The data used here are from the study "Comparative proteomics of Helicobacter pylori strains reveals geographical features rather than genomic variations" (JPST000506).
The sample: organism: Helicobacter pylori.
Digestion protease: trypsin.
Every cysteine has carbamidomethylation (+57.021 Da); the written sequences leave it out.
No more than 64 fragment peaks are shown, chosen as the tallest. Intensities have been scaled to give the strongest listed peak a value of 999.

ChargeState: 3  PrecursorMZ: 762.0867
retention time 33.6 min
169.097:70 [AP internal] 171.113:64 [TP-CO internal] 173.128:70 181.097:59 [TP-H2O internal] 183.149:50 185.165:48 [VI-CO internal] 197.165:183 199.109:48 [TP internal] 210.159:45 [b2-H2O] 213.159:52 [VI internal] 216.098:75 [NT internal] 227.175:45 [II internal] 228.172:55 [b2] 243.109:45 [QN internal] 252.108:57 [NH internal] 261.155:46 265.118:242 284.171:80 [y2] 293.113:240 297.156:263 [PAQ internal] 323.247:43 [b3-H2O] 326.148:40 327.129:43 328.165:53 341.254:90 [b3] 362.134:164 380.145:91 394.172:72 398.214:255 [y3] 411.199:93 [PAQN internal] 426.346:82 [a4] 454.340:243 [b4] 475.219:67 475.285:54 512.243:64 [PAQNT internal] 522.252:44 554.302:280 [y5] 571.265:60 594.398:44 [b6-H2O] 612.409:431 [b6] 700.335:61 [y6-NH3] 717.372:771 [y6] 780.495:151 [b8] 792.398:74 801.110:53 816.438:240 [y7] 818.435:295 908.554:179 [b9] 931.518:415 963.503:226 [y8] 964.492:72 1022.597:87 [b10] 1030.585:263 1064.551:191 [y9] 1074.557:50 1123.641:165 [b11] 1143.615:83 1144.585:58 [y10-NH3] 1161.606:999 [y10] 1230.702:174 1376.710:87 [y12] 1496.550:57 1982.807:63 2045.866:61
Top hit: KVIISAPAQNTPTFVYGVNHK, confident
PTMs: none
Molecular formula: C105H166N28O29
Monoisotopic mass: 2283.2376 Da
Error: +0.3 ppm
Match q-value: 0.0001
Measured neutral mass: 2283.238 Da
Probable co-eluting peptide: YESIVITGNATLNK (2+, m/z 761.91): y2 = 261.155; b2 = 293.113; b3 = 380.145; y4 = 475.285; y8 = 818.435; y9 = 931.518; y10 = 1030.585; y12 = 1230.702